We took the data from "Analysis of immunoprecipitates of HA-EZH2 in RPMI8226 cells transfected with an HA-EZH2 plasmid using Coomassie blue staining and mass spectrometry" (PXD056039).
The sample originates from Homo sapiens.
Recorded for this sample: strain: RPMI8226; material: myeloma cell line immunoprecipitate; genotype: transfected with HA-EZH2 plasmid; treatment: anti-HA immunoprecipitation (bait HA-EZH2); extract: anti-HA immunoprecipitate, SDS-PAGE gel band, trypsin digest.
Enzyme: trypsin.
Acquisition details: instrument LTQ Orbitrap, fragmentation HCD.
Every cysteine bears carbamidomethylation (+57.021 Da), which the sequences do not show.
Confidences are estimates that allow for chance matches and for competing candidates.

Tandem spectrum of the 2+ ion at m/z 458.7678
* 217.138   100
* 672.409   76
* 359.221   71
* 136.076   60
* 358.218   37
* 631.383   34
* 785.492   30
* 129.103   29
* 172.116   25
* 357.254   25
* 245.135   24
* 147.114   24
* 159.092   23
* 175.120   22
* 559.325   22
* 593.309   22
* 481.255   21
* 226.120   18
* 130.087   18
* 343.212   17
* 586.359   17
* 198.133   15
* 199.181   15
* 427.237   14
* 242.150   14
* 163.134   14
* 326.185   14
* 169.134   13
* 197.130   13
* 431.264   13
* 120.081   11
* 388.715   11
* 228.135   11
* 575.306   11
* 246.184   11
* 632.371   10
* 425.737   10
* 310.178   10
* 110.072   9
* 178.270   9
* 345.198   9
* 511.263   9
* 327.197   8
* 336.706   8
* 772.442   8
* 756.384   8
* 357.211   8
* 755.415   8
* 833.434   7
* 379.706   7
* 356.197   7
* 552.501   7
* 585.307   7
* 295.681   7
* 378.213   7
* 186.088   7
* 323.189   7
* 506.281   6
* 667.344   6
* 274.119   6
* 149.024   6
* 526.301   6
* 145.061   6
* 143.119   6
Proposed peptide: MLLQNAVK
Conf.: 99%
Elemental formula: C40H73N11O11S; Calculated mass: 915.5212 Da; Bonds covered: 6 of 7; From protein: Sister chromatid cohesion protein DCC1 (DSCC1, Q9BVC3); Taxon: Homo sapiens; Measured neutral mass: 915.521 Da; Residues whose order the peaks leave open: N5-A6
Assigned peaks:
* 217.138   100 a2
* 672.409   76 y6
* 359.221   71 n/a
* 136.076   60 n/a
* 358.218   37 b3
* 631.383   34 n/a
* 785.492   30 y7
* 129.103   29 y1-H2O
* 172.116   25 n/a
* 357.254   25 n/a
* 245.135   24 b2
* 147.114   24 y1
* 159.092   23 n/a
* 175.120   22 n/a
* 559.325   22 y5
* 593.309   22 n/a
* 481.255   21 n/a
* 226.120   18 n/a
* 130.087   18 y1-NH3
* 343.212   17 n/a
* 586.359   17 n/a
* 198.133   15 n/a
* 199.181   15 n/a
* 427.237   14 n/a
* 242.150   14 n/a
* 163.134   14 n/a
* 326.185   14 n/a
* 169.134   13 n/a
* 197.130   13 n/a
* 431.264   13 y4
* 120.081   11 n/a
* 388.715   11 n/a
* 228.135   11 n/a
* 575.306   11 n/a
* 246.184   11 y2
* 632.371   10 n/a
* 425.737   10 n/a
* 310.178   10 n/a
* 110.072   9 n/a
* 178.270   9 n/a
* 345.198   9 n/a
* 511.263   9 n/a
* 327.197   8 n/a
* 336.706   8 y6²⁺
* 772.442   8 n/a
* 756.384   8 n/a
* 357.211   8 n/a
* 755.415   8 n/a
* 833.434   7 n/a
* 379.706   7 n/a
* 356.197   7 internal-LQN
* 552.501   7 n/a
* 585.307   7 n/a
* 295.681   7 n/a
* 378.213   7 n/a
* 186.088   7 n/a
* 323.189   7 n/a
* 506.281   6 n/a
* 667.344   6 n/a
* 274.119   6 n/a
* 149.024   6 n/a
* 526.301   6 n/a
* 145.061   6 n/a
* 143.119   6 n/a